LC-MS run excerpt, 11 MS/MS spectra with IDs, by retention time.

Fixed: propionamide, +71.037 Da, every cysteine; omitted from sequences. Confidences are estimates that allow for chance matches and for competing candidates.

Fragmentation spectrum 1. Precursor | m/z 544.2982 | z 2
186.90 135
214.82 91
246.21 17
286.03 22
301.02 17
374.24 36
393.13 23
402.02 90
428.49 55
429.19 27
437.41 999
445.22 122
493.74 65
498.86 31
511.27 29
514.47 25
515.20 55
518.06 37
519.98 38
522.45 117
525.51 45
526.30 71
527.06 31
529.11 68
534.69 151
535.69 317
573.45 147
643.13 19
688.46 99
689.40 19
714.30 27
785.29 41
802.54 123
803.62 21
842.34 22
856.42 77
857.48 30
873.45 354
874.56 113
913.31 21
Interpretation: TIANDKAQAR 99%
Formula: C44H78N16O16
Matched peaks:
186.90 135 ?
214.82 91 ?
246.21 17 y2
286.03 22 b3
301.02 17 ?
374.24 36 y3
393.13 23 ?
402.02 90 y7²⁺
428.49 55 ?
429.19 27 ?
437.41 999 y8²⁺
445.22 122 y4
493.74 65 y9²⁺
498.86 31 ?
511.27 29 ?
514.47 25 ?
515.20 55 b5
518.06 37 ?
519.98 38 ?
522.45 117 ?
525.51 45 ?
526.30 71 ?
527.06 31 ?
529.11 68 ?
534.69 151 ?
535.69 317 precursor-H2O²⁺
573.45 147 y5
643.13 19 ?
688.46 99 y6
689.40 19 y6 iso1
714.30 27 b7
785.29 41 y7-NH3
802.54 123 y7
803.62 21 y7 iso1
842.34 22 b8
856.42 77 y8-NH3
857.48 30 y8-NH3 iso1
873.45 354 y8
874.56 113 y8 iso1
913.31 21 b9

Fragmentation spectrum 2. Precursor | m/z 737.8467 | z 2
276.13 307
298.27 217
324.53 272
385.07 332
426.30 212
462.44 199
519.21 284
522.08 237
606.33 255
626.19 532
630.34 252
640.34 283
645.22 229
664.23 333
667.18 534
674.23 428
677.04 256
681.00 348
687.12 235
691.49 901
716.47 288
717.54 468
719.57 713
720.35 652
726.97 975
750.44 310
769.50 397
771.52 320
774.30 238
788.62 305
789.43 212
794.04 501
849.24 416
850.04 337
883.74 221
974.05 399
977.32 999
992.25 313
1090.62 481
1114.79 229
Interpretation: SPAEIQDANSADTR 90%
Formula: C58H95N19O26
Matched peaks:
276.13 307 y2
298.27 217 ?
324.53 272 ?
385.07 332 b4
426.30 212 ?
462.44 199 ?
519.21 284 ?
522.08 237 ?
606.33 255 ?
626.19 532 b6
630.34 252 ?
640.34 283 ?
645.22 229 y6-H2O
664.23 333 ?
667.18 534 ?
674.23 428 ?
677.04 256 ?
681.00 348 ?
687.12 235 ?
691.49 901 ?
716.47 288 ?
717.54 468 ?
719.57 713 ?
720.35 652 ?
726.97 975 ?
750.44 310 ?
769.50 397 ?
771.52 320 ?
774.30 238 ?
788.62 305 ?
789.43 212 ?
794.04 501 ?
849.24 416 y8
850.04 337 ?
883.74 221 ?
974.05 399 ?
977.32 999 y9
992.25 313 ?
1090.62 481 y10
1114.79 229 ?

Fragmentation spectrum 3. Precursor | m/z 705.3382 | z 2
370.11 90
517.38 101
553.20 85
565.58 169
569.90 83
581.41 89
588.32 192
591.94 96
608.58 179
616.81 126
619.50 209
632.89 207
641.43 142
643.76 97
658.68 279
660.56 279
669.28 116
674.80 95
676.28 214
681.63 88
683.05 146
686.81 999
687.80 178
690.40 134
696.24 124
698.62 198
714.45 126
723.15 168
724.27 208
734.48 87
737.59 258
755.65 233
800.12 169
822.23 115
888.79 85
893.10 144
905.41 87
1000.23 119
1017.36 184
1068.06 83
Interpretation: FSSAENADATQLR 90%
Formula: C58H92N18O23
Matched peaks:
370.11 90 ?
517.38 101 y4
553.20 85 ?
565.58 169 ?
569.90 83 ?
581.41 89 ?
588.32 192 y5
591.94 96 ?
608.58 179 ?
616.81 126 ?
619.50 209 ?
632.89 207 ?
641.43 142 ?
643.76 97 ?
658.68 279 ?
660.56 279 ?
669.28 116 ?
674.80 95 ?
676.28 214 ?
681.63 88 ?
683.05 146 ?
686.81 999 ?
687.80 178 ?
690.40 134 ?
696.24 124 precursor-H2O²⁺
698.62 198 ?
714.45 126 ?
723.15 168 ?
724.27 208 ?
734.48 87 ?
737.59 258 ?
755.65 233 ?
800.12 169 ?
822.23 115 b8
888.79 85 ?
893.10 144 b9
905.41 87 ?
1000.23 119 ?
1017.36 184 y9
1068.06 83 ?

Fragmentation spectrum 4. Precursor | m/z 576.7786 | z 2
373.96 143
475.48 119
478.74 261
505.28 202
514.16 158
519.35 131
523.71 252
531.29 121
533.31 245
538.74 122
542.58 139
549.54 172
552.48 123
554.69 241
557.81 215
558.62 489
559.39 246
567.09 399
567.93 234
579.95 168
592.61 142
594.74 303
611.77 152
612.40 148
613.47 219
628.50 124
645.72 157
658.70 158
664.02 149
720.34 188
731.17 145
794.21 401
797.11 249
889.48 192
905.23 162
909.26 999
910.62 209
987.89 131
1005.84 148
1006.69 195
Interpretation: DQDFSAQLTK 98%
Formula: C49H77N13O19
Matched peaks:
373.96 143 ?
475.48 119 ?
478.74 261 ?
505.28 202 ?
514.16 158 ?
519.35 131 y9²⁺
523.71 252 ?
531.29 121 ?
533.31 245 ?
538.74 122 ?
542.58 139 ?
549.54 172 ?
552.48 123 ?
554.69 241 ?
557.81 215 ?
558.62 489 ?
559.39 246 ?
567.09 399 ?
567.93 234 ?
579.95 168 ?
592.61 142 ?
594.74 303 ?
611.77 152 ?
612.40 148 ?
613.47 219 ?
628.50 124 ?
645.72 157 ?
658.70 158 ?
664.02 149 b6
720.34 188 ?
731.17 145 ?
794.21 401 y7
797.11 249 ?
889.48 192 ?
905.23 162 b8
909.26 999 y8
910.62 209 ?
987.89 131 ?
1005.84 148 ?
1006.69 195 ?

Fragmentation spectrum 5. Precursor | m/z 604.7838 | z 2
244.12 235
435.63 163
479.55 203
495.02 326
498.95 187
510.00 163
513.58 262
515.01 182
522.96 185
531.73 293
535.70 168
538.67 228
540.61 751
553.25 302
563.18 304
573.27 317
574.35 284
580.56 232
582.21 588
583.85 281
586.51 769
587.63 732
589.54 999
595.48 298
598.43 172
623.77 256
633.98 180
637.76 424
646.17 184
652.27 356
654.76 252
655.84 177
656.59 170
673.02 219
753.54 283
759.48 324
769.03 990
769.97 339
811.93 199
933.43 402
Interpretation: GAFCIESDAPK 99%
Formula: C52H81N13O18S
Matched peaks:
244.12 235 y2
435.63 163 ?
479.55 203 ?
495.02 326 ?
498.95 187 ?
510.00 163 ?
513.58 262 ?
515.01 182 ?
522.96 185 ?
531.73 293 ?
535.70 168 ?
538.67 228 ?
540.61 751 y9²⁺
553.25 302 ?
563.18 304 b5
573.27 317 ?
574.35 284 ?
580.56 232 ?
582.21 588 ?
583.85 281 ?
586.51 769 ?
587.63 732 ?
589.54 999 ?
595.48 298 ?
598.43 172 ?
623.77 256 ?
633.98 180 ?
637.76 424 ?
646.17 184 y6
652.27 356 ?
654.76 252 ?
655.84 177 ?
656.59 170 ?
673.02 219 ?
753.54 283 ?
759.48 324 y7
769.03 990 ?
769.97 339 ?
811.93 199 ?
933.43 402 y8

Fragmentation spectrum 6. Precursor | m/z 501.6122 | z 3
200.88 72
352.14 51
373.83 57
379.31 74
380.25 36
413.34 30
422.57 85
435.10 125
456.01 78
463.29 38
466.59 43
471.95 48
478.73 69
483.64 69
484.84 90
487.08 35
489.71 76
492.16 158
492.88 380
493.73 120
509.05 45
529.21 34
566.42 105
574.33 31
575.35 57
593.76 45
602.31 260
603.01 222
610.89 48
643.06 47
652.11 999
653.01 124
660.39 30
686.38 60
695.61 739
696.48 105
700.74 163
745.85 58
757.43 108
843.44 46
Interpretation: ISVGCKSPLTEGIK 99%
Formula: C65H115N17O21S
Matched peaks:
200.88 72 ?
352.14 51 ?
373.83 57 b7²⁺
379.31 74 y7²⁺
380.25 36 ?
413.34 30 ?
422.57 85 b8²⁺ or y8²⁺
435.10 125 y12³⁺
456.01 78 ?
463.29 38 ?
466.59 43 ?
471.95 48 ?
478.73 69 ?
483.64 69 ?
484.84 90 ?
487.08 35 y9²⁺
489.71 76 ?
492.16 158 ?
492.88 380 ?
493.73 120 ?
509.05 45 ?
529.21 34 ?
566.42 105 ?
574.33 31 ?
575.35 57 ?
593.76 45 ?
602.31 260 y11²⁺
603.01 222 ?
610.89 48 ?
643.06 47 ?
652.11 999 y12²⁺
653.01 124 ?
660.39 30 y6
686.38 60 ?
695.61 739 y13²⁺
696.48 105 ?
700.74 163 ?
745.85 58 ?
757.43 108 y7
843.44 46 b8

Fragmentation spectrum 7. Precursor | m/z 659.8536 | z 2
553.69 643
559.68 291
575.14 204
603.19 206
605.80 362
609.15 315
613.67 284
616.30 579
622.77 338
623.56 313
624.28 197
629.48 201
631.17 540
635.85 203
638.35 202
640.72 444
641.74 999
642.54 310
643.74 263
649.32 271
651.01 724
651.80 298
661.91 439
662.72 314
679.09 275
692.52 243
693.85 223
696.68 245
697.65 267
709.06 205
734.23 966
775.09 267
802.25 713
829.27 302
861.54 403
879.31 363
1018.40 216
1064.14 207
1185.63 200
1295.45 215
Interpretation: TADAVYLGAVGGPK 90%
Formula: C59H95N15O19
Matched peaks:
553.69 643 ?
559.68 291 ?
575.14 204 ?
603.19 206 b6-H2O
605.80 362 ?
609.15 315 ?
613.67 284 ?
616.30 579 ?
622.77 338 ?
623.56 313 ?
624.28 197 ?
629.48 201 ?
631.17 540 ?
635.85 203 ?
638.35 202 ?
640.72 444 ?
641.74 999 ?
642.54 310 ?
643.74 263 ?
649.32 271 ?
651.01 724 precursor-H2O²⁺
651.80 298 ?
661.91 439 ?
662.72 314 ?
679.09 275 ?
692.52 243 ?
693.85 223 ?
696.68 245 ?
697.65 267 ?
709.06 205 ?
734.23 966 b7
775.09 267 ?
802.25 713 ?
829.27 302 ?
861.54 403 y9
879.31 363 ?
1018.40 216 b11
1064.14 207 ?
1185.63 200 ?
1295.45 215 ?

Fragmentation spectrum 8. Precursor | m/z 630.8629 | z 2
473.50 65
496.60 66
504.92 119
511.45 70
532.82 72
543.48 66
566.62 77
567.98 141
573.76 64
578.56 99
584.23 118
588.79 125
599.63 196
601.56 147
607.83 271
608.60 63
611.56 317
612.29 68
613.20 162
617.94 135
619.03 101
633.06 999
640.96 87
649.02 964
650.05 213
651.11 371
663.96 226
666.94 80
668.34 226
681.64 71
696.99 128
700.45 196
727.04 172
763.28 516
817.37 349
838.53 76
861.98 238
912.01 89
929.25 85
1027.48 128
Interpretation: DVLAVGYVPLSK 90%
Formula: C59H97N13O17
Matched peaks:
473.50 65 ?
496.60 66 ?
504.92 119 ?
511.45 70 ?
532.82 72 ?
543.48 66 y5
566.62 77 ?
567.98 141 ?
573.76 64 ?
578.56 99 ?
584.23 118 ?
588.79 125 ?
599.63 196 ?
601.56 147 ?
607.83 271 ?
608.60 63 ?
611.56 317 ?
612.29 68 ?
613.20 162 ?
617.94 135 ?
619.03 101 ?
633.06 999 ?
640.96 87 ?
649.02 964 ?
650.05 213 ?
651.11 371 ?
663.96 226 ?
666.94 80 ?
668.34 226 ?
681.64 71 ?
696.99 128 ?
700.45 196 ?
727.04 172 ?
763.28 516 y7
817.37 349 b8
838.53 76 ?
861.98 238 ?
912.01 89 ?
929.25 85 ?
1027.48 128 b10

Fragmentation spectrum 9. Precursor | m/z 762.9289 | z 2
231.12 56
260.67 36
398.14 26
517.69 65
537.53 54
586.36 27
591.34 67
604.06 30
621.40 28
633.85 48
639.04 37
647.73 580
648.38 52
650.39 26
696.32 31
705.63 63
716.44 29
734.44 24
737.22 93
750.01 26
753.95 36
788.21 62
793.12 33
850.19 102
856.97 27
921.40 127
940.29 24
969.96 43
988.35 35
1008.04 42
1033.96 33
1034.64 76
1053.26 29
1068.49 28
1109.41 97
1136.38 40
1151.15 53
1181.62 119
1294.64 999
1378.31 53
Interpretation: IFKKPYYQIIPD 99%
Formula: C76H113N15O18
Matched peaks:
231.12 56 y2
260.67 36 ?
398.14 26 ?
517.69 65 ?
537.53 54 ?
586.36 27 a5
591.34 67 ?
604.06 30 ?
621.40 28 ?
633.85 48 ?
639.04 37 ?
647.73 580 b10²⁺
648.38 52 ?
650.39 26 ?
696.32 31 ?
705.63 63 ?
716.44 29 ?
734.44 24 ?
737.22 93 ?
750.01 26 ?
753.95 36 precursor-H2O²⁺
788.21 62 ?
793.12 33 ?
850.19 102 ?
856.97 27 ?
921.40 127 ?
940.29 24 b7
969.96 43 ?
988.35 35 ?
1008.04 42 ?
1033.96 33 ?
1034.64 76 ?
1053.26 29 ?
1068.49 28 b8
1109.41 97 ?
1136.38 40 y9
1151.15 53 ?
1181.62 119 b9
1294.64 999 b10
1378.31 53 ?

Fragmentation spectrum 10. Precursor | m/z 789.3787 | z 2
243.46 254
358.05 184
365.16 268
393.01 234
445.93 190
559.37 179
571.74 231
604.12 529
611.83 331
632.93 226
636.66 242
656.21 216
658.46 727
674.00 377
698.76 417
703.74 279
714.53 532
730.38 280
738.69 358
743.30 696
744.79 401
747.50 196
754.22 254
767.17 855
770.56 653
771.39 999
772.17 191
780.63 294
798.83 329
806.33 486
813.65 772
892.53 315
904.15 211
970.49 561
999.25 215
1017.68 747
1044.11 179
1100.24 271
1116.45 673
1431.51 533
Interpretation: GQEFLVEDVPADMK 90%
Formula: C69H108N16O24S
Matched peaks:
243.46 254 ?
358.05 184 ?
365.16 268 ?
393.01 234 y3
445.93 190 ?
559.37 179 ?
571.74 231 ?
604.12 529 ?
611.83 331 ?
632.93 226 ?
636.66 242 ?
656.21 216 b6-H2O
658.46 727 ?
674.00 377 b6
698.76 417 ?
703.74 279 ?
714.53 532 ?
730.38 280 ?
738.69 358 ?
743.30 696 ?
744.79 401 ?
747.50 196 ?
754.22 254 ?
767.17 855 ?
770.56 653 ?
771.39 999 ?
772.17 191 ?
780.63 294 ?
798.83 329 ?
806.33 486 ?
813.65 772 ?
892.53 315 ?
904.15 211 y8
970.49 561 ?
999.25 215 b9-H2O
1017.68 747 ?
1044.11 179 ?
1100.24 271 ?
1116.45 673 y10
1431.51 533 b13

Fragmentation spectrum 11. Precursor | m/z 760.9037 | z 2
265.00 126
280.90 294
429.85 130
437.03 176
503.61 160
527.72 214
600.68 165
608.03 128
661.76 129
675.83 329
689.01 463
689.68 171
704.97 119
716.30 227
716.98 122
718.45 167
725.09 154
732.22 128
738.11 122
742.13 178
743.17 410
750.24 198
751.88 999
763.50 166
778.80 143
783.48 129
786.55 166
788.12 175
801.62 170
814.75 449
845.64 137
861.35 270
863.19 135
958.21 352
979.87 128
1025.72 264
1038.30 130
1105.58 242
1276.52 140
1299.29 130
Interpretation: QGETFLGVADVLSGK 90%
Formula: C67H109N17O23
Matched peaks:
265.00 126 ?
280.90 294 ?
429.85 130 ?
437.03 176 ?
503.61 160 ?
527.72 214 ?
600.68 165 ?
608.03 128 ?
661.76 129 ?
675.83 329 b6
689.01 463 y7
689.68 171 ?
704.97 119 ?
716.30 227 ?
716.98 122 ?
718.45 167 ?
725.09 154 ?
732.22 128 ?
738.11 122 ?
742.13 178 ?
743.17 410 ?
750.24 198 ?
751.88 999 precursor-H2O²⁺
763.50 166 ?
778.80 143 ?
783.48 129 ?
786.55 166 ?
788.12 175 y8
801.62 170 ?
814.75 449 ?
845.64 137 ?
861.35 270 ?
863.19 135 ?
958.21 352 y10
979.87 128 ?
1025.72 264 ?
1038.30 130 ?
1105.58 242 y11
1276.52 140 ?
1299.29 130 b13-H2O

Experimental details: Organism of origin: Desulfovibrio falkowii. Tests whether Desulfovibrio desulfuricans strain G11 fixes CO2 through the reductive glycine pathway. Label-free proteomes of cells grown autotrophically (H2/CO2/sulphate) were compared with cells grown heterotrophically with added acetate (acetate/H2/CO2/sulphate), in biological replicates; only two heterotrophic runs are in this set. Experimental condition: strain: G11 (DSM 7057); material: cells; medium: heterotrophic (acetate/H2/CO2/sulphate); time: late exponential phase. Protease used: trypsin. Run on LTQ Orbitrap, fragmented with CID. The fragment scans are low resolution (about ±0.5 m/z).